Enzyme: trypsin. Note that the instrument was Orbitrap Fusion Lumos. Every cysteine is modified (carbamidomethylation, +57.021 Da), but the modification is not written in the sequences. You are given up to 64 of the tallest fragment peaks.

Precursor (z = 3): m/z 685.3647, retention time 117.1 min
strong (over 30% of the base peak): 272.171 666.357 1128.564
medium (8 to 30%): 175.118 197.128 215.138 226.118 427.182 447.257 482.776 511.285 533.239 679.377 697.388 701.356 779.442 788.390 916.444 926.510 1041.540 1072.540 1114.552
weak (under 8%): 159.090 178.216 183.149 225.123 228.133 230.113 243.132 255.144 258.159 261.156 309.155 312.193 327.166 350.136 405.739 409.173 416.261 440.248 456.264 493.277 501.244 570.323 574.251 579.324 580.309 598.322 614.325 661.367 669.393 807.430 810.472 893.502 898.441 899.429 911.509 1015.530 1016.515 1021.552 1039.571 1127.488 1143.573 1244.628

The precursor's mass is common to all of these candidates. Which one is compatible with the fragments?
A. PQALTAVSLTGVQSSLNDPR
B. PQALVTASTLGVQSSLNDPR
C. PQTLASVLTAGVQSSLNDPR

Which one? C, PQTLASVLTAGVQSSLNDPR.

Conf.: confident, 99%
Interpreted peaks: {"175.118": "y1", "272.171": "y2", "501.244": "y4", "614.325": "y5", "701.356": "y6", "788.390": "y7", "916.444": "y8", "1015.530": "y9", "1072.540": "y10", "1143.573": "y11", "1244.628": "y12", "226.118": "b2", "327.166": "b3", "440.248": "b4", "511.285": "b5", "598.322": "b6", "697.388": "b7", "810.472": "b8", "911.509": "b9", "1039.571": "b11", "255.144": "y2-NH3", "898.441": "y8-H2O", "899.429": "y8-NH3", "309.155": "b3-H2O", "493.277": "b5-H2O", "580.309": "b6-H2O", "893.502": "b9-H2O", "1021.552": "b11-H2O", "570.323": "a6", "669.393": "a7", "197.128": "int. TL-H2O", "215.138": "int. TL", "228.133": "int. VQ", "230.113": "int. QT"}